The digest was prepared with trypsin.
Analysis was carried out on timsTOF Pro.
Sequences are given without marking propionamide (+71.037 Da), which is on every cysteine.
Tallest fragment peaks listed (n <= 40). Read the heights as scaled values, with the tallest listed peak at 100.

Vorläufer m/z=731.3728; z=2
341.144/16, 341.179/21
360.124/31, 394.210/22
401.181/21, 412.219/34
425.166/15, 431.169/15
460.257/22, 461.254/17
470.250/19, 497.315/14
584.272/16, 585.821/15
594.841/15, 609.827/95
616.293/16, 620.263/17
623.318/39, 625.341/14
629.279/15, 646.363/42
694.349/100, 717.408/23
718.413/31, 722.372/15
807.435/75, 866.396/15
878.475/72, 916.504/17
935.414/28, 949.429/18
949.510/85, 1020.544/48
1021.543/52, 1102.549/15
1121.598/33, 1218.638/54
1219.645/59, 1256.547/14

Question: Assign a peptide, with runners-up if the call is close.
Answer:
- NEPTAAAIAYGLDR (confident)

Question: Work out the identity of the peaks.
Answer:
- y6, 694.349
- y12(2+), 609.827
- y9, 949.510
- y7, 807.435
- y8, 878.475
- y12 M+1, 1219.645
- y12, 1218.638
- y10 M+1, 1021.543
- y10, 1020.544
- y5, 623.318
- int. PTAAA, 412.219
- y11, 1121.598
- y4, 460.257
- int. PTAA, 341.179
- b3, 341.144
- b6, 584.272
- b4-17, 425.166
- precursor-18(2+), 722.372

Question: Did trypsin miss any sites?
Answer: No missed sites.

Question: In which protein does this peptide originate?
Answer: Heat shock 70 kDa protein 1A (HSPA1A, P0DMV8), residues 174 to 187 (other genes whose proteins hold it: 1).